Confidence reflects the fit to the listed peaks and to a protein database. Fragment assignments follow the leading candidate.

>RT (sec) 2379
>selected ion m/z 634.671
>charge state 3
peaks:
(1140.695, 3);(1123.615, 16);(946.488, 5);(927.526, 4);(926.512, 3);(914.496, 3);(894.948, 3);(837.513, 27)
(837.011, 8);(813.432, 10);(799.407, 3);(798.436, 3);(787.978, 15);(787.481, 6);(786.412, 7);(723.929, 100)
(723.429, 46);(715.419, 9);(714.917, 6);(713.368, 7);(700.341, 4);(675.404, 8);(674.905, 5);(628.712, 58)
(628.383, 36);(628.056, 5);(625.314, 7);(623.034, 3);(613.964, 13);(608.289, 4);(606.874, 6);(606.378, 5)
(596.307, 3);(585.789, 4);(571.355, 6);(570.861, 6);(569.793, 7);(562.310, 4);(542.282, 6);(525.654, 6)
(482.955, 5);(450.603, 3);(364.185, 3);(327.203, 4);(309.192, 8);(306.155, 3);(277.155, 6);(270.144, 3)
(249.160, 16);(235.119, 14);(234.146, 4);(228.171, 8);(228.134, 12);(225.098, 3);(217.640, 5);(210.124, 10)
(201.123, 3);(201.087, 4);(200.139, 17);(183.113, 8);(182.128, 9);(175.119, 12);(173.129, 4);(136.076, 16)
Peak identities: y2+ +SK = 234.146, y10+ = 1123.615, y10++ = 562.310, y13++ +SSQ = 713.368, y15++ +SL = 813.432, b2+ +IY = 277.155, b3+ +S = 364.185, a2+ = 249.160, imm Y = 136.076
Best match: IYSLSSQPIDHEGIKSK [probable]
Modified residues: none | Elemental formula: C84H136N22O28 | Calculated mass: 1900.9894 Da | Explained intensity: 12% | Backbone bonds with an ion: 5 of 16 | Species: Mus musculus | Measured neutral mass: 1900.991 Da

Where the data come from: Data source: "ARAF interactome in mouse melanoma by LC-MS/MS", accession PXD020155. Sample source (organism): Mus musculus. Sample conditions: strain: NRAS-mutated mouse melanoma cells; material: cultured melanoma cells; medium: HAM F-12 with 10% fetal bovine serum; extract: anti-ARAF immunoprecipitation, on-bead tryptic digest. The enzyme used for digestion was trypsin. Which instrument and fragmentation? Q Exactive HF-X and HCD.